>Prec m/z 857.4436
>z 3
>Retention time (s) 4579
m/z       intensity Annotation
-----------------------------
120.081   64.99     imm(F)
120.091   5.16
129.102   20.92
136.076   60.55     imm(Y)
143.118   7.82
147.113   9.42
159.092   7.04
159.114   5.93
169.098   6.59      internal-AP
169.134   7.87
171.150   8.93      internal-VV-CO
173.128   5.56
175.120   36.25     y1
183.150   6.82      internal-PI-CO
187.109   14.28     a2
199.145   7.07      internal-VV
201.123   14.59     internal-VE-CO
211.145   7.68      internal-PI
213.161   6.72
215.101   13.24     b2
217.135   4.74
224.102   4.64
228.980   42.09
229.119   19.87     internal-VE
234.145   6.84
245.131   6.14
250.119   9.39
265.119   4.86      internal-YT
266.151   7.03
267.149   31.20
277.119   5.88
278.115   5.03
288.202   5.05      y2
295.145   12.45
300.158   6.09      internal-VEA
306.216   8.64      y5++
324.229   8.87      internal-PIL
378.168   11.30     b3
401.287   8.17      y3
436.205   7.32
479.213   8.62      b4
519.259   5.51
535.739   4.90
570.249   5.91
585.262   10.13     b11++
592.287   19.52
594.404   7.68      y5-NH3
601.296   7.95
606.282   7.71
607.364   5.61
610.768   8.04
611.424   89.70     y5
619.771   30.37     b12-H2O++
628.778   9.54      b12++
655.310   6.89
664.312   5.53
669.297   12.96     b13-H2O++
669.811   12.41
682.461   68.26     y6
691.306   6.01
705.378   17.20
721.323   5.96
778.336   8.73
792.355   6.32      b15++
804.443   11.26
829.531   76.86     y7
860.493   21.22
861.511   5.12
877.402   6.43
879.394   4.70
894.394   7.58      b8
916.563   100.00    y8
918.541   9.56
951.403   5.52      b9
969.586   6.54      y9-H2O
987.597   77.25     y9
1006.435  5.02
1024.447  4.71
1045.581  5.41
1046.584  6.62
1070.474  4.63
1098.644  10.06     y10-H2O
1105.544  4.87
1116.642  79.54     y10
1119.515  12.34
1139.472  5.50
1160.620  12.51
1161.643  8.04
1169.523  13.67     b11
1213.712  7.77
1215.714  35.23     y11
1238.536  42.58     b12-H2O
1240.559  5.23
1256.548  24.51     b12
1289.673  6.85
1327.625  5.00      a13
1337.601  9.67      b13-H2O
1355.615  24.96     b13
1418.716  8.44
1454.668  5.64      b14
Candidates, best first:
1) VDYTGDKN(deam)GFASVVEASFAPILIR (95%)
Mods: deamidation on N8; Elemental formula: C117H180N28O37; Matched intensity: 68%; Cleavages seen: 17 of 23; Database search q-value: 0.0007; Measured neutral mass: 2569.309 Da

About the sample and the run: Sample details: organism: Metallosphaera javensis; material: whole cells; treatment: none (host monoculture). Proteins were cut into peptides with trypsin. Precursors were fragmented using HCD; instrument: Orbitrap Exploris 480.